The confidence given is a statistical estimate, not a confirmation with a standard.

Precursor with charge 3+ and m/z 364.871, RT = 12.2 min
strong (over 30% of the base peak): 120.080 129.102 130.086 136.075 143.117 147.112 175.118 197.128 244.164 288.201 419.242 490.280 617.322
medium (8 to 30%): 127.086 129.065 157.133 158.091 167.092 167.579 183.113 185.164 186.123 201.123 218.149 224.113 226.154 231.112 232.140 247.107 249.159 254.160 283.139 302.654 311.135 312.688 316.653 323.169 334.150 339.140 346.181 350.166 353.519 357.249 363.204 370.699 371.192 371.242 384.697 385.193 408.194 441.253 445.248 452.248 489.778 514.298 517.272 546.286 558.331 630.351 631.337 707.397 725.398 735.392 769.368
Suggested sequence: NPRPPC(+71.04)IPK (confidence 40%)
Neutral mass: 1091.591 Da
Ion assignments:
129.10 → y1-H2O
244.16 → y2
147.11 → y1
130.09 → y1-NH3
489.78 → y8 2+
441.25 → y7 2+
363.20 → y6 2+
226.15 → y2-H2O
357.25 → y3
725.40 → y6

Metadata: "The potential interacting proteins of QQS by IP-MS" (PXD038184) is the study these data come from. Biological source: Arabidopsis thaliana. The protease used was trypsin. Recorded with HCD fragmentation (instrument: LTQ).